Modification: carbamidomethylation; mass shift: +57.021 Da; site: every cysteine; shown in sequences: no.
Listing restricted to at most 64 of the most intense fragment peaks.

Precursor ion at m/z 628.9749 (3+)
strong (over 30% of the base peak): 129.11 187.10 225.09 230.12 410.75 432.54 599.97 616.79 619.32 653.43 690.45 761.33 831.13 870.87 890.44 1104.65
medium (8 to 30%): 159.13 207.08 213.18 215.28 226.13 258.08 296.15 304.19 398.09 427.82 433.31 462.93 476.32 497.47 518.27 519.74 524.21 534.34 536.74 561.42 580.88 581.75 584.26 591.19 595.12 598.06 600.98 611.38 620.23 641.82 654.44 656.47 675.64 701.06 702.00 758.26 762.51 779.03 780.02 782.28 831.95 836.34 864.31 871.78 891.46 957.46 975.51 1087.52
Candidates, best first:
* SHADLEKTIEAAWEER | very strong, 99%
Elemental formula: C81H125N23O29 | Precursor error: +0.8 ppm | Intensity explained: 41% | Bond coverage: 11 of 15 | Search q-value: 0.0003 | Protein's organism: Methylorubrum extorquens | Measured neutral mass: 1883.903 Da | Order not shown by the fragments: D4-L5, T8-I9, W13-E14, E15-R16
Assignments:
- y2, 304.19
- y4, 619.32
- y5, 690.45
- y6, 761.33
- y7, 890.44
- y9, 1104.65
- y10²⁺, 616.79
- y14²⁺, 831.13
- y15³⁺, 599.97
- b2, 225.09
- b3, 296.15
- b5, 524.21
- b6, 653.43
- b2-H2O, 207.08
- imm(W), 159.13
- y4 iso1, 620.23
- b6 iso1, 654.44
- y6 iso1, 762.51
- y7 iso1, 891.46

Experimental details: Material from Methylorubrum extorquens PA1 was analysed. Experimental condition: strain: PA1; material: bacterial cells. The proteins underwent trypsin digestion. Tandem mass spectra were obtained on Orbitrap Fusion by means of HCD fragmentation. Low-resolution MS/MS; allow 0.5 m/z on fragment masses.